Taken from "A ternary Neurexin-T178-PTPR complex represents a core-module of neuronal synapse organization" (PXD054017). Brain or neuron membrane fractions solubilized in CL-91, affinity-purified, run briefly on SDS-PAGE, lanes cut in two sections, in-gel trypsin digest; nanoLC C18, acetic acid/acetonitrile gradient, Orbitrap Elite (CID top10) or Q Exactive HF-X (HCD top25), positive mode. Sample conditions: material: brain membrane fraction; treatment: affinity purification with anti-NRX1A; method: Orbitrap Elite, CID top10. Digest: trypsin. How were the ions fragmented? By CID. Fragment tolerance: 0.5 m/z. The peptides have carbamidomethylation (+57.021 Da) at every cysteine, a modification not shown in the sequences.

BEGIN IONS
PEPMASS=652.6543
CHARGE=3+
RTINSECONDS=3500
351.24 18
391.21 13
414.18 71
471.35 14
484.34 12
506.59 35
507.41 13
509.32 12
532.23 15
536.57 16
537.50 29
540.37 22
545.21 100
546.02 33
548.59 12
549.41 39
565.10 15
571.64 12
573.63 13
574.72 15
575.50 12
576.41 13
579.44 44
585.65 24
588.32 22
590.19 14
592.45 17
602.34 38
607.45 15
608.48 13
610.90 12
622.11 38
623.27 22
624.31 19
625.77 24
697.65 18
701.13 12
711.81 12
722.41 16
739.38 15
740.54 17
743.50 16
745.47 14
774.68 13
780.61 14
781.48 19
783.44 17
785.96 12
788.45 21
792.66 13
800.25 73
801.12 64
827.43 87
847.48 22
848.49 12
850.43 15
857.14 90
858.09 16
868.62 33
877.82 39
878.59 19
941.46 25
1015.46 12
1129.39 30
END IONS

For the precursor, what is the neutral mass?
Neutral mass: 1954.941 Da; formula: (m/z − 1.00728) × 3.

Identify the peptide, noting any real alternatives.
1. VYQFDQSFNPQGAVEVK (confidence 99%)

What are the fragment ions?
b3	391.21
y8++	414.18
y9++	471.35
y5	545.21
y5 13C	546.02
y11++	588.32
y6	602.34
b6	781.48
y14++	783.44
y8	827.43
b7-H2O	850.43
y9	941.46
b8	1015.46
b9	1129.39

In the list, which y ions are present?
y5, y6, y8, y9, y11 and y14.

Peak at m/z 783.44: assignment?
m/z 783.44 is assigned as y14++, that is, the last 14 residues (FDQSFNPQGAVEVK), charge 2+.

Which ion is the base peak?
That peak, m/z 545.21, is y5: the last 5 residues (AVEVK), charge 1+.

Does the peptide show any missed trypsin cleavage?
Zero.